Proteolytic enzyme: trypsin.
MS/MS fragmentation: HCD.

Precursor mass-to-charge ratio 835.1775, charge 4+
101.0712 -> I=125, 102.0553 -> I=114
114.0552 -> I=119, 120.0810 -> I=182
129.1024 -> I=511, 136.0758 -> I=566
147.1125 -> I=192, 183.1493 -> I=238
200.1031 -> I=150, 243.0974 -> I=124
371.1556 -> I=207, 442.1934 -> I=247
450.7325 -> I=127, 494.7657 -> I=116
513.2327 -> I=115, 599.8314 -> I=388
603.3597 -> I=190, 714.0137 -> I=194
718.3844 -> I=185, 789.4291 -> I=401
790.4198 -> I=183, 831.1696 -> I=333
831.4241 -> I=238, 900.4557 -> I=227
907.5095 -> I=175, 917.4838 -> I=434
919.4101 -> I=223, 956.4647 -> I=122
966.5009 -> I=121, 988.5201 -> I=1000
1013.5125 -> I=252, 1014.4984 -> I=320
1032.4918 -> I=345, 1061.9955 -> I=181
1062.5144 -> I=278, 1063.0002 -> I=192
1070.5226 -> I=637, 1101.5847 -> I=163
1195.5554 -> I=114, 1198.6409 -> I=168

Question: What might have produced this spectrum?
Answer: [+43.0058]-AQQAADKYLYVDKNFINNPLAQADWAAKK
Confidence in the match: 99%

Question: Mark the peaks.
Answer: 101.07 is Imm-Q, 120.08 is Imm-F, 129.10 is y_1-18, 136.08 is Imm-Y, 147.11 is y_1, 200.10 is int. QA, 450.73 is y_8-17(2+), 494.77 is y_9(2+), 513.23 is b_5, 599.83 is y_11(2+), 603.36 is y_5, 714.01 is b_18(3+), 718.38 is y_6, 789.43 is y_7, 900.46 is y_8-17, 917.48 is y_8, 919.41 is b_8, 956.46 is b_16(2+), 988.52 is y_9, 1013.51 is b_17(2+), 1014.50 is b_9-18, 1032.49 is b_9, 1062.00 is b_18-17(2+), 1070.52 is b_18(2+), 1101.58 is y_10, 1195.56 is b_10, 1198.64 is y_11

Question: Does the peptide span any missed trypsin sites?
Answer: After K7, K13 and K28; 3 in total.

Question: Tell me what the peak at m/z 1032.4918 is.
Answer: m/z 1032.4918, ion b_9, the first 9 residues (AQQAADKYL), charge 1+.

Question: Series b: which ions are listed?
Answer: b5, b8, b9, b10, b16, b17 and b18.

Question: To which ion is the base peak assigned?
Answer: The signal at m/z 988.5201 corresponds to y_9, namely the last 9 residues (AQADWAAKK), charge 1+.